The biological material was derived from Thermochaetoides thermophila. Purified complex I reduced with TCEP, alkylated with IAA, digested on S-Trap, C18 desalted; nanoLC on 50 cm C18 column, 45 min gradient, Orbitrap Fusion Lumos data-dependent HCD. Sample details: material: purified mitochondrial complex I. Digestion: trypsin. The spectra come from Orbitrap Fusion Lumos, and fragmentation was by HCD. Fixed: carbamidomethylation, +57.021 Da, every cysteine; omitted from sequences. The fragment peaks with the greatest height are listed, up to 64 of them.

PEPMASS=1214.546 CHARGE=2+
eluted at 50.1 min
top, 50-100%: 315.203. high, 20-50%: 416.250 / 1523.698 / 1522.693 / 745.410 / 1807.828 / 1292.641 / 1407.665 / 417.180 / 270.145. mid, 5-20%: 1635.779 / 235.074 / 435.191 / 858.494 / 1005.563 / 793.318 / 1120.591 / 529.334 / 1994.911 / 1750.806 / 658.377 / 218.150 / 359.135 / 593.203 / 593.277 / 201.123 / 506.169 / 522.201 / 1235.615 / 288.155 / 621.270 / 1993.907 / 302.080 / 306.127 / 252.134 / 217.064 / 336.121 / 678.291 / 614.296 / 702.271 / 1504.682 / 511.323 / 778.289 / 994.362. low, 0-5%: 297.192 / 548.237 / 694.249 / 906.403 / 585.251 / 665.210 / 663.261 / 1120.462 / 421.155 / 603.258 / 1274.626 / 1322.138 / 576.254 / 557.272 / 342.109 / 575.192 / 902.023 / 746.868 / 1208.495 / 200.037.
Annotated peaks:
* 218.150 = y2+
* 315.203 = y3+
* 416.250 = y4+
* 529.334 = y5+
* 658.377 = y6+
* 745.410 = y7+
* 858.494 = y8+
* 1005.563 = y9+
* 1120.591 = y10+
* 1235.615 = y11+
* 1292.641 = y12+
* 1407.665 = y13+
* 1522.693 = y14+
* 1635.779 = y15+
* 1750.806 = y16+
* 1807.828 = y17+
* 1993.907 = y18+
* 201.123 = b2+
* 288.155 = b3+
* 435.191 = b4+
* 621.270 = b5+
* 678.291 = b6+
* 793.318 = b7+
* 906.403 = b8+
* 297.192 = y3-H2O+
* 511.323 = y5-H2O+
* 1274.626 = y12-H2O+
* 1504.682 = y14-H2O+
* 270.145 = b3-H2O+
* 417.180 = b4-H2O+
* 557.272 = b5-CH4SO+
* 603.258 = b5-H2O+
* 614.296 = b6-CH4SO+
* 593.277 = a5+
* 217.064 = int SM(+15.99)-H2O
* 235.074 = int SM(+15.99)
* 336.121 = int TSM(+15.99)
* 359.135 = int WGD
* 421.155 = int SM(+15.99)W
* 506.169 = int M(+15.99)WGD
* 522.201 = int TSM(+15.99)W
* 1523.698 = y14+ isotope
* 1994.911 = y18+ isotope
Likeliest peptide: VTSM(+15.99)WGDIDDGDDFLSELTPAK
Confidence in the match: secure
Lower-ranked matches: nothing close
PTMs: oxidation on M4
Calculated monoisotopic mass: 2427.0788 Da
Bond coverage: 19 of 21
Neutral mass: 2427.077 Da